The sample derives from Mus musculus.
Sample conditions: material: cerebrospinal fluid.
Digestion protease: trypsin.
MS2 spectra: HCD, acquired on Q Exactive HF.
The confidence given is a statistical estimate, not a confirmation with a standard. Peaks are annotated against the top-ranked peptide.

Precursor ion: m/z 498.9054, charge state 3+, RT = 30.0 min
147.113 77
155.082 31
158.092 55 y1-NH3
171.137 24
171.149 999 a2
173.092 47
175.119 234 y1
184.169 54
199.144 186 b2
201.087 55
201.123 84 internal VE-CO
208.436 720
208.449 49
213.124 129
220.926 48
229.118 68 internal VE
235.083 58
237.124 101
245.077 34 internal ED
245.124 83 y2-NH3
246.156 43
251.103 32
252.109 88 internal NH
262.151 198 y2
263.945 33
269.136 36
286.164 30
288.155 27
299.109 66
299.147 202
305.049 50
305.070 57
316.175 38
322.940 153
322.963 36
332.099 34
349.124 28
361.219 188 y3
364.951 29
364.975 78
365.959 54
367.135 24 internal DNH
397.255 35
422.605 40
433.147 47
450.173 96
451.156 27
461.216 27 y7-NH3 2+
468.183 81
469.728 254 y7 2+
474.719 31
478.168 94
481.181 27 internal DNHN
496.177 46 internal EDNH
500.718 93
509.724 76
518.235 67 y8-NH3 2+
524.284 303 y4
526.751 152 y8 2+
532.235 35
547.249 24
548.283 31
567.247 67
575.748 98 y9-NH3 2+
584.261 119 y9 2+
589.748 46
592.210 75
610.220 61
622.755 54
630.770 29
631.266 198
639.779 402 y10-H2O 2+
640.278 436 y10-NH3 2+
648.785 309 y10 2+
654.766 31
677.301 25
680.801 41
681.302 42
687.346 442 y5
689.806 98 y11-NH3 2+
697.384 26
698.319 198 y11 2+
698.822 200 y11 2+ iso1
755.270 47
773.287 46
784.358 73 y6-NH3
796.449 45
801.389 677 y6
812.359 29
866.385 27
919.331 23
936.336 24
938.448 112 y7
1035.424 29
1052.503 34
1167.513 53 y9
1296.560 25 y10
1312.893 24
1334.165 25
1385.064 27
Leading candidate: VVEDNHNYYVSR 0.99
PTMs: none | Chemical formula: C65H95N19O22 | Error: +3.0 ppm | Explained intensity: 60% | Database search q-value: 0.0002 | Protein match: Plexin domain-containing protein 1 (Plxdc1, Q91ZV7) | Order not fixed by the main ion series: none